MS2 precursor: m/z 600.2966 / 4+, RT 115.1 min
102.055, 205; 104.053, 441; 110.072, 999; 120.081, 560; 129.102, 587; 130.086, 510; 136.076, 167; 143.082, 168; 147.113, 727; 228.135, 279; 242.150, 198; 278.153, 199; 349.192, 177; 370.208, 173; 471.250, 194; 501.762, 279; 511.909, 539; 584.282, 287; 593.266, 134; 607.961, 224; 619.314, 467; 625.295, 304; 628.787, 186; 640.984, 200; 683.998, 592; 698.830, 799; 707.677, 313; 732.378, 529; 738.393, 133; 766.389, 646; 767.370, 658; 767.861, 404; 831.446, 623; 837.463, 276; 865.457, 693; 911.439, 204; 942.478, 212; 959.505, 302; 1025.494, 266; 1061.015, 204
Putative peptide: IRDYAFVHFSNREDAVEAMK 99%
Mods: none; Mass error: +1.6 ppm; Share of listed intensity explained: 73%; Backbone bonds with an ion: 11 of 19; Protein: APOBEC1 complementation factor (A1CF, Q9NQ94); Protein positions: 265-284; Species: Homo sapiens
Labelled peaks:
102.055, 205 (immonium E); 104.053, 441 (immonium M); 110.072, 999 (immonium H); 120.081, 560 (immonium F); 129.102, 587 (y1-18); 130.086, 510 (y1-17); 136.076, 167 (immonium Y); 143.082, 168 (unassigned); 147.113, 727 (y1); 228.135, 279 (unassigned); 242.150, 198 (unassigned); 278.153, 199 (y2); 349.192, 177 (y3); 370.208, 173 (unassigned); 471.250, 194 (unassigned); 501.762, 279 (b8^2); 511.909, 539 (y13^3); 584.282, 287 (b14^3); 593.266, 134 (unassigned); 607.961, 224 (b15^3); 619.314, 467 (b5); 625.295, 304 (y11^2); 628.787, 186 (unassigned); 640.984, 200 (b16^3); 683.998, 592 (b17^3); 698.830, 799 (y12^2); 707.677, 313 (b18^3); 732.378, 529 (unassigned); 738.393, 133 (a6); 766.389, 646 (b6); 767.370, 658 (unassigned); 767.861, 404 (unassigned); 831.446, 623 (unassigned); 837.463, 276 (a7); 865.457, 693 (b7); 911.439, 204 (b15^2); 942.478, 212 (unassigned); 959.505, 302 (unassigned); 1025.494, 266 (b17^2); 1061.015, 204 (b18^2)
Further peaks fit a co-eluting peptide: AAVQVLDDIEK, 2+, precursor 600.83. Ions: b2 143.082, b3 242.150, b4 370.208, y6 732.378, y7 831.446, y8 959.505

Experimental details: organism=Homo sapiens. The sample: method: Q Exactive, LC-MS/MS. The protease used was trypsin. Tandem mass spectra were obtained by HCD.